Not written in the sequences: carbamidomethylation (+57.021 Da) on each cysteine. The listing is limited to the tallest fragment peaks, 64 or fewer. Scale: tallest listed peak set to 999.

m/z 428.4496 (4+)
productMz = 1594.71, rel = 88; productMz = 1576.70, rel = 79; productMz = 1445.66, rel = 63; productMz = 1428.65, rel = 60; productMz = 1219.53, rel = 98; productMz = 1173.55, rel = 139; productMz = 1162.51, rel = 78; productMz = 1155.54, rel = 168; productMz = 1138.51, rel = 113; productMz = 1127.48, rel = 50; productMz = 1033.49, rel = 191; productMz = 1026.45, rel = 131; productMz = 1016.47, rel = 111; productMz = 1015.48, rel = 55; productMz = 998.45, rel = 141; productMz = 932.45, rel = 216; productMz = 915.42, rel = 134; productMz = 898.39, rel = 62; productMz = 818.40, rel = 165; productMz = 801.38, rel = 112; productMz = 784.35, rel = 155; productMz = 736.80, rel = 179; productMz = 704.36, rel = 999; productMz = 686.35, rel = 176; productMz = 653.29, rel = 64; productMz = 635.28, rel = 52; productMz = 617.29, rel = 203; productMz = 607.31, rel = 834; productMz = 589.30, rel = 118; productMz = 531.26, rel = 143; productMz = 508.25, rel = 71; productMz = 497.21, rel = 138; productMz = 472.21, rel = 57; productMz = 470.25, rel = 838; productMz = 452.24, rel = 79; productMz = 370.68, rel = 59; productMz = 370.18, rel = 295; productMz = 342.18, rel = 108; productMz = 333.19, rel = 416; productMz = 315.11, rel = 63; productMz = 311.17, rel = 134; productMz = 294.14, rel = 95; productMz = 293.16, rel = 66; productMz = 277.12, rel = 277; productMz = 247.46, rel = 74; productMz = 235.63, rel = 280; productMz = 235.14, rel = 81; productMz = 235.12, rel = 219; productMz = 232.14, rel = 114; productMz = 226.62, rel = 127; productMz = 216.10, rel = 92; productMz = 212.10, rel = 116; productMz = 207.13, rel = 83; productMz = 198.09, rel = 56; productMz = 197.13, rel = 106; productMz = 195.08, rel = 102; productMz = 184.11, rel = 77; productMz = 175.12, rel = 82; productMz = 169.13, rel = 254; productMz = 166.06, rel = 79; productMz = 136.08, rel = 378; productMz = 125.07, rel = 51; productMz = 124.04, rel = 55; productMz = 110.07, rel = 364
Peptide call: NPVYGM(ox)TNNPHHTGR, firm
Mods: oxidation on M6
Formula: C71H107N25O23S
Monoisotopic mass: 1709.7692 Da
Mass error: +0.0 ppm
Bond coverage: 12 of 14
Measured neutral mass: 1709.769 Da
Ion assignments: 110.07 [imm H]; 136.08 [imm Y]; 169.13 [internal PV-CO]; 175.12 [y(1)]; 184.11 [a(2)]; 195.08 [b(2)-NH3]; 197.13 [internal PV]; 198.09 [internal TN-H2O]; 207.13 [internal PH-CO]; 212.10 [b(2)]; 216.10 [internal TN]; 226.62 [y(4)-H2O^2]; 232.14 [y(2)]; 235.12 [internal PH]; 235.63 [y(4)^2]; 293.16 [b(3)-H2O]; 294.14 [b(3)-NH3]; 311.17 [b(3)]; 333.19 [y(3)]; 452.24 [y(4)-H2O]; 470.25 [y(4)]; 508.25 [y(9)-H2O^2]; 531.26 [b(5)]; 589.30 [y(5)-H2O]; 607.31 [y(5)]; 686.35 [y(6)-H2O]; 704.36 [y(6)]; 801.38 [y(7)-NH3]; 818.40 [y(7)]; 915.42 [y(8)-NH3]; 932.45 [y(8)]; 1015.48 [y(9)-H2O]; 1016.47 [y(9)-NH3]; 1033.49 [y(9)]; 1162.51 [y(10)-H2O]; 1173.55 [y(11)-CH4SO]; 1219.53 [y(11)-H2O]

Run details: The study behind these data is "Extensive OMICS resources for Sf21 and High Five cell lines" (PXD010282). The study covers Spodoptera frugiperda and Trichoplusia ni. Recorded for this sample: strain: Sf21; material: cells; extract: tryptic peptides, high pH reversed-phase prefractionated; method: MaxQuant Andromeda peak list, HCD FTMS. Protease for the digest: trypsin. Multiply charged fragments may be listed at their singly charged m/z, since the data were charge-deconvoluted.